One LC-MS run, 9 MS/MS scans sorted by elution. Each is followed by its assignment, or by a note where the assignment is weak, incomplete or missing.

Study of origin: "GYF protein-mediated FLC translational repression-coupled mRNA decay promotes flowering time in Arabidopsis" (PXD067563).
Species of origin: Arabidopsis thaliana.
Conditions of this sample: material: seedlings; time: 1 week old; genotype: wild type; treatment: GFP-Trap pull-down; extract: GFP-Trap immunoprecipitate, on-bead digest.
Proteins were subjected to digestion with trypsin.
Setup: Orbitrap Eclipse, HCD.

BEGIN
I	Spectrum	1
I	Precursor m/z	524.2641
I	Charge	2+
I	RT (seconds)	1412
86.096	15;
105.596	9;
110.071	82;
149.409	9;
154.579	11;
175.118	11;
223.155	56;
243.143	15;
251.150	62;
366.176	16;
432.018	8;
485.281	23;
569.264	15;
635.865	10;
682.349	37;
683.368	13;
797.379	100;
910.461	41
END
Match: HLDIGSSYR [99%]
Peak identities:
175.118,y1
569.264,y5
682.349,y6
797.379,y7
910.461,y8
251.150,b2
366.176,b3
223.155,a2
86.096,L/I immonium
110.071,H immonium

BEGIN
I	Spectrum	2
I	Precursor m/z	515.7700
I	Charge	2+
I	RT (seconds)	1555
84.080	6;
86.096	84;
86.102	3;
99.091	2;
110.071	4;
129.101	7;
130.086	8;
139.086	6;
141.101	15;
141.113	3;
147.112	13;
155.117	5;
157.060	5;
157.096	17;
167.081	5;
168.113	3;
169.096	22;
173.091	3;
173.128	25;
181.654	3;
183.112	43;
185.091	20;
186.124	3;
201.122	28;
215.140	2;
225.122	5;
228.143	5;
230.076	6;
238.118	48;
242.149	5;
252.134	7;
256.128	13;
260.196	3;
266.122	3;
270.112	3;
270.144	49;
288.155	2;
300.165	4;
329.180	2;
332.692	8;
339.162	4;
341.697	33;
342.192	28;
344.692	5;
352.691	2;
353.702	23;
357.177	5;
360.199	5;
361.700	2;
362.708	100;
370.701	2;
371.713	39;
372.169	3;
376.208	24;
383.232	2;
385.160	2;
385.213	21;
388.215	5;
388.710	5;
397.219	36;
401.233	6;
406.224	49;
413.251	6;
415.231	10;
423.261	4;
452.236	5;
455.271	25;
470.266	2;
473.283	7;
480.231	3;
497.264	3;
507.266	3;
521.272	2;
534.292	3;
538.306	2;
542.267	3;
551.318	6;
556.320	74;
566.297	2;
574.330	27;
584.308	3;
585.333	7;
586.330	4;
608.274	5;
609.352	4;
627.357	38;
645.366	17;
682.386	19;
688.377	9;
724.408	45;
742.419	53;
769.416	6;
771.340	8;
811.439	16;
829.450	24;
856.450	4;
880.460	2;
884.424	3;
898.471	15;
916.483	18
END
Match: GGDLHQYLK [90%]
Peak identities:
147.112,y1
260.196,y2
423.261,y3
551.318,y4
688.377,y5
344.692,y5^2
401.233,y6^2
916.483,y7
230.076,b3
608.274,b6
771.340,b7
884.424,b8
129.101,y1-H2O
130.086,y1-NH3
534.292,y4-NH3
898.471,y7-H2O
84.080,K-NH3 immonium
86.096,L/I immonium
110.071,H immonium

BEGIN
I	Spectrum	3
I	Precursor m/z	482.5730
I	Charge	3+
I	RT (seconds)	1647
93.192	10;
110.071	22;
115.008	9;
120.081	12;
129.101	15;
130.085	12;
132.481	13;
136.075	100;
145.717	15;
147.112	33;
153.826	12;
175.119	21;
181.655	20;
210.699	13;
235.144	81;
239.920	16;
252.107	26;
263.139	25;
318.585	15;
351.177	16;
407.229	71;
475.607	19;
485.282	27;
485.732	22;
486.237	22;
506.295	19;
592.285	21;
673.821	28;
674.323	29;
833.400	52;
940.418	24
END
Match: VYVNHPDDVPYK [99%]
Peak identities:
147.112,y1
407.229,y3
506.295,y4
833.400,y7
485.732,y8^2
592.285,y10^2
673.821,y11^2
263.139,b2
940.418,b8
129.101,y1-H2O
130.085,y1-NH3
235.144,a2
252.107,internal NH
351.177,internal VNH
110.071,H immonium
136.075,Y immonium
486.237,y8^2 iso1
674.323,y11^2 iso1

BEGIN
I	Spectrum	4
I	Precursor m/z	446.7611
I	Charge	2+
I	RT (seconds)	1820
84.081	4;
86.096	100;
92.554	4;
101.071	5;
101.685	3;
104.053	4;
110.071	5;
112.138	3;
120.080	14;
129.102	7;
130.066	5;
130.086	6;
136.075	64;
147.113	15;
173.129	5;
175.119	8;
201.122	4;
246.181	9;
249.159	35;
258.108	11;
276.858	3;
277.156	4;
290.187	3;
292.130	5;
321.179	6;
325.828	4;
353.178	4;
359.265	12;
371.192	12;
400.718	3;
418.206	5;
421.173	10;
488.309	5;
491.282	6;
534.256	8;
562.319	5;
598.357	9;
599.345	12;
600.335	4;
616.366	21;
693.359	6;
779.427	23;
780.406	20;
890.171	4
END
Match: LYQELVK [99%]
Peak identities:
147.113,y1
246.181,y2
359.265,y3
488.309,y4
616.366,y5
779.427,y6
277.156,b2
534.256,b4
129.102,y1-H2O
130.086,y1-NH3
598.357,y5-H2O
599.345,y5-NH3
249.159,a2
258.108,internal QE
292.130,internal YQ
371.192,internal QEL
421.173,internal YQE
84.081,K-NH3 immonium
86.096,L/I immonium
101.071,Q immonium
136.075,Y immonium

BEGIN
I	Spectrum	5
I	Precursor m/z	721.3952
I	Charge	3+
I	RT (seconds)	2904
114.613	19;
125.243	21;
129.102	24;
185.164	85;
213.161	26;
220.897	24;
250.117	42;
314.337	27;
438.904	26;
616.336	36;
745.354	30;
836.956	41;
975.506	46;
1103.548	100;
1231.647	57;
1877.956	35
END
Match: VLNYAGTLVKPSVTTNEIDK [60%]; none of these [40%]
Peak identities:
1103.548,y10
1231.647,y11
616.336,y11^2
836.956,y16^2
975.506,y18^2
213.161,b2
129.102,y1-H2O
185.164,a2

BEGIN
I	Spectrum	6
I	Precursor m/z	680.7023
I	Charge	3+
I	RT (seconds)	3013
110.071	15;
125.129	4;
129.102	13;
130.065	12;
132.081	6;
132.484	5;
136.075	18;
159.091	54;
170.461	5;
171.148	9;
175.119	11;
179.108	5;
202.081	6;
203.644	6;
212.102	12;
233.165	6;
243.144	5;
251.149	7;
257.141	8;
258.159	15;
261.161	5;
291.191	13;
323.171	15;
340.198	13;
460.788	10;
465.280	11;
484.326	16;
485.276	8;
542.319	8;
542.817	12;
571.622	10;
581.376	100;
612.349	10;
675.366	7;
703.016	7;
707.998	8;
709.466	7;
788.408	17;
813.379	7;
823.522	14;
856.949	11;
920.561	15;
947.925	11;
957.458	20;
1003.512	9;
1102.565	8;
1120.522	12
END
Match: LTLHFTEDYPNKPPIVR [99%]
Peak identities:
175.119,y1
484.326,y4
581.376,y5
291.191,y5^2
709.466,y6
823.522,y7
920.561,y8
460.788,y8^2
542.319,y9^2
788.408,y13^2
856.949,y14^2
465.280,b4
612.349,b5
957.458,b8
1120.522,b9
212.102,internal PN
243.144,internal NK
251.149,internal LH
340.198,internal PNK
110.071,H immonium
136.075,Y immonium

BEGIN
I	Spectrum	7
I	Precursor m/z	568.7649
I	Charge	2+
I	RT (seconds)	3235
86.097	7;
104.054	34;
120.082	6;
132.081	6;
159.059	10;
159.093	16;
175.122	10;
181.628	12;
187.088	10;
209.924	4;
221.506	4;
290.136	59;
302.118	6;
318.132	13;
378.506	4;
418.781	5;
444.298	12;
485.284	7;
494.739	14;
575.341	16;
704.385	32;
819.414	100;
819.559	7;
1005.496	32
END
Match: MWDEMGLVR [99%]
Peak identities:
175.122,y1
444.298,y4
575.341,y5
704.385,y6
819.414,y7
1005.496,y8
318.132,b2
494.739,y8-NH3^2
290.136,a2
302.118,internal WD
86.097,L/I immonium
104.054,M immonium
159.093,W immonium

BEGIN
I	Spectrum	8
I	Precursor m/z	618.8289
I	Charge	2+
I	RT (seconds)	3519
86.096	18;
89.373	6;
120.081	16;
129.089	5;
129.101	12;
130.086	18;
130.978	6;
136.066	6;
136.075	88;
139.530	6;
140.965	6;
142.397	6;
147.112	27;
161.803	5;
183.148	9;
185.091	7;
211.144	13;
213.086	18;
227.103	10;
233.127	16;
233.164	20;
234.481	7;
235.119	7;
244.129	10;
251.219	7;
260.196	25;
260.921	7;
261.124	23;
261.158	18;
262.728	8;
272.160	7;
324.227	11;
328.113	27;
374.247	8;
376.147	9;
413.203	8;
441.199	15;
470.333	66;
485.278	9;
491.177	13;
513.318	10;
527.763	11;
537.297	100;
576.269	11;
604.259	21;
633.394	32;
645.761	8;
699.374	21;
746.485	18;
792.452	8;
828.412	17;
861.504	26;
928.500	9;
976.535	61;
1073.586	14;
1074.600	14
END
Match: YPDDIYPLLK [99%]
Peak identities:
147.112,y1
260.196,y2
470.333,y4
633.394,y5
746.485,y6
861.504,y7
976.535,y8
1073.586,y9
537.297,y9^2
261.124,b2
376.147,b3
491.177,b4
604.259,b5
129.101,y1-H2O
130.086,y1-NH3
233.127,a2
576.269,a5
183.148,internal PL-CO
185.091,internal PD-CO
211.144,internal PL
213.086,internal PD
324.227,internal PLL
328.113,internal PDD
441.199,internal PDDI
86.096,L/I immonium
136.075,Y immonium

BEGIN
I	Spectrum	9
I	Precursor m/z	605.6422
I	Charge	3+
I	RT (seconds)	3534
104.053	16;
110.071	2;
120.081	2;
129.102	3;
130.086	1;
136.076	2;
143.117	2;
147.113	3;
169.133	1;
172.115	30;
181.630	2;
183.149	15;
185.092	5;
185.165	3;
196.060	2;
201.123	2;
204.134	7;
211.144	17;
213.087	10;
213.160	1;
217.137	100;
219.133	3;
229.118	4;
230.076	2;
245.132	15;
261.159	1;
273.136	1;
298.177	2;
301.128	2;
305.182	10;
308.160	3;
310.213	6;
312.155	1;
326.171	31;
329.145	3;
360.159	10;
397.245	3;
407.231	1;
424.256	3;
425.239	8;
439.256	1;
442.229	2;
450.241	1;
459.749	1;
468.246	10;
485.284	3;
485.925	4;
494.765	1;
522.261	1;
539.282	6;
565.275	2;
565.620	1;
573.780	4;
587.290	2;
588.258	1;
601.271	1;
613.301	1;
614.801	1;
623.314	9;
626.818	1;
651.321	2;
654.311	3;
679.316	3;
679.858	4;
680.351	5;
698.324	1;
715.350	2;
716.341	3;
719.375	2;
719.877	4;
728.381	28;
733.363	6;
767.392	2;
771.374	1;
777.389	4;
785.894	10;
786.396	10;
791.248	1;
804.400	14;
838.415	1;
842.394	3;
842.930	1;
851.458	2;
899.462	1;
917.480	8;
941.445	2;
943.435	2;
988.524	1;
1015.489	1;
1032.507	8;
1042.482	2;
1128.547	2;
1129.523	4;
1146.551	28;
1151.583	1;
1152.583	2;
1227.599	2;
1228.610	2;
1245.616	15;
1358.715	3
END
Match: MIDPLVNDLAQHYTGK [99%]
Peak identities:
147.113,y1
204.134,y2
305.182,y3
468.246,y4
733.363,y6
804.400,y7
917.480,y8
1032.507,y9
1146.551,y10
573.780,y10^2
1245.616,y11
623.314,y11^2
1358.715,y12
679.858,y12^2
728.381,y13^2
485.925,y13^3
785.894,y14^2
245.132,b2
360.159,b3
129.102,y1-H2O
130.086,y1-NH3
587.290,y5-H2O
715.350,y6-H2O
716.341,y6-NH3
786.396,y7-H2O
1015.489,y9-NH3
1128.547,y10-H2O
1129.523,y10-NH3
1227.599,y11-H2O
614.801,y11-NH3^2
719.375,y13-H2O^2
719.877,y13-NH3^2
777.389,y14-NH3^2
217.137,a2
183.149,internal PL-CO
185.092,internal DP-CO
185.165,internal LV-CO
201.123,internal ID-CO
211.144,internal PL
213.087,internal DP
213.160,internal LV
229.118,internal ID
230.076,internal ND
273.136,internal HY-CO
301.128,internal HY
310.213,internal PLV
326.171,internal IDP
329.145,internal VND
424.256,internal PLVN
425.239,internal DPLV
439.256,internal IDPL
442.229,internal LVND
539.282,internal PLVND
104.053,M immonium
110.071,H immonium
136.076,Y immonium
1228.610,y11-H2O iso1